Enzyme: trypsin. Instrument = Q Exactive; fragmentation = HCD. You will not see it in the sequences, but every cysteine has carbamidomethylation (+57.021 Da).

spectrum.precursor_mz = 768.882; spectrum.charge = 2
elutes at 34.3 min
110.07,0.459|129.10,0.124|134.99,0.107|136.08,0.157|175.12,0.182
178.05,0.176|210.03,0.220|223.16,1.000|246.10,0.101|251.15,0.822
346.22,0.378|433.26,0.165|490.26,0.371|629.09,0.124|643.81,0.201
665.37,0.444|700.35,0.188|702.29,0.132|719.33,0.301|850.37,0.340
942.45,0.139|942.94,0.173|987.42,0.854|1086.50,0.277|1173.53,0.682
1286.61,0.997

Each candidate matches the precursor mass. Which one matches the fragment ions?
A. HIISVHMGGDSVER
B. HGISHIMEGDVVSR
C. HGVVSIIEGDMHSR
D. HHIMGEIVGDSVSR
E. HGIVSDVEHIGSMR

The answer is A. b and y ions that find a matching peak: 11 for A, 2 for B, 3 for C, 2 for D and 2 for E.

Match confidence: 99%
Peak labels: 223.16 -> a2 | 1286.61 -> y12 | 987.42 -> y9 | 251.15 -> b2 | 1173.53 -> y11 | 110.07 -> immonium H | 346.22 -> b3-H2O | 490.26 -> y4 | 850.37 -> y8 | 719.33 -> y7 | 1086.50 -> y10 | 643.81 -> y12(2+) | 700.35 -> y13(2+) | 175.12 -> y1 | 433.26 -> b4-H2O